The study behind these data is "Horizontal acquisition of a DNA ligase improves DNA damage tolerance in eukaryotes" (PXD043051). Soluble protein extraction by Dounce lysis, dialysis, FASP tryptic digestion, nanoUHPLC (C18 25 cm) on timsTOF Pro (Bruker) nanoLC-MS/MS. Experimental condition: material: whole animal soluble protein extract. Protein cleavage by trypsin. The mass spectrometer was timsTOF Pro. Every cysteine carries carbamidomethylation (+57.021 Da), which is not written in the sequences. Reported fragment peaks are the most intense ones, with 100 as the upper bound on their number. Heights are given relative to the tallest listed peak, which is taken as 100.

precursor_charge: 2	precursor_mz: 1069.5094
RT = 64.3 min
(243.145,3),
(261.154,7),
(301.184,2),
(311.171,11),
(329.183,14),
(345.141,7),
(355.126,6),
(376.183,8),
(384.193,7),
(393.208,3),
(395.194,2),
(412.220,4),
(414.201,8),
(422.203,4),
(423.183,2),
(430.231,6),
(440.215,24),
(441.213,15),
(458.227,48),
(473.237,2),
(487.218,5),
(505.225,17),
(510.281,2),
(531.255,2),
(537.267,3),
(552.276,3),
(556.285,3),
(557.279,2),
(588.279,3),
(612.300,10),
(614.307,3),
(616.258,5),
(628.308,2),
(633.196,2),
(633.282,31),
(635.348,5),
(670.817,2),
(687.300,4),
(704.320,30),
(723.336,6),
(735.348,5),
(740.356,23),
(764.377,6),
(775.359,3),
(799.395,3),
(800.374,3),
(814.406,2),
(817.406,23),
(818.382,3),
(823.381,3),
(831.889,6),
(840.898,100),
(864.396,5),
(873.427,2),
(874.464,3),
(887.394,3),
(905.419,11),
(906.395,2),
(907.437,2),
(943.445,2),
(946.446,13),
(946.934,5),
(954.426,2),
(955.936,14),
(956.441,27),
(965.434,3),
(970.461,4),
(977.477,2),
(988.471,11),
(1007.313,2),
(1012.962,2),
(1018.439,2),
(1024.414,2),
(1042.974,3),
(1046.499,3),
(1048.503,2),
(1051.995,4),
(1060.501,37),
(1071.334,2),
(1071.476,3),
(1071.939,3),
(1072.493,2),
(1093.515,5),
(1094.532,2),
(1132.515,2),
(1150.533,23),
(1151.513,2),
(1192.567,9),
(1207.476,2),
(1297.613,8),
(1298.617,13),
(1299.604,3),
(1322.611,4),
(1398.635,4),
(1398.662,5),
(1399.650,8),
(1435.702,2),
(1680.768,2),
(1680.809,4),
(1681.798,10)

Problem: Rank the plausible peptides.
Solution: LNTEPGQTFGFELAQEDNK
Chance of being right: 99%
Alternative assignments: n/a

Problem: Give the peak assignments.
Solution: 840.898: y15 2+, 458.227: b4, 1060.501: p-H2O 2+, 633.282: y5, 704.320: y6, 956.441: y17 2+ iso1, 440.215: b4-H2O, 1150.533: y10, 817.406: y7, 740.356: b7, 505.225: y4, 329.183: b3, 955.936: y17 2+, 946.446: y8, 988.471: b9, 311.171: b3-H2O, 905.419: y16 2+, 612.300: b6, 1192.567: b11, 376.183: y3, 1297.613: y11, 261.154: y2, 345.141: int(NTE), 723.336: b7-NH3, 831.889: y15-H2O 2+, 430.231: a4, 1093.515: y9, 487.218: y4-H2O, 1398.662: y12, 616.258: y5-NH3, 946.934: y17-H2O 2+, 687.300: y6-NH3, 970.461: b9-H2O, 800.374: y7-NH3, 588.279: int(PGQTFG), 243.145: y2-H2O, 799.395: y7-H2O, 537.267: b5-H2O, 301.184: a3, 531.255: int(PGQTF), 1680.768: y15, 1132.515: y10-H2O, 1012.962: y18 2+

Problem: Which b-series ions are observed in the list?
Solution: b3, b4, b6, b7, b9 and b11.

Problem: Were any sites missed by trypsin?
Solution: No missed cleavages.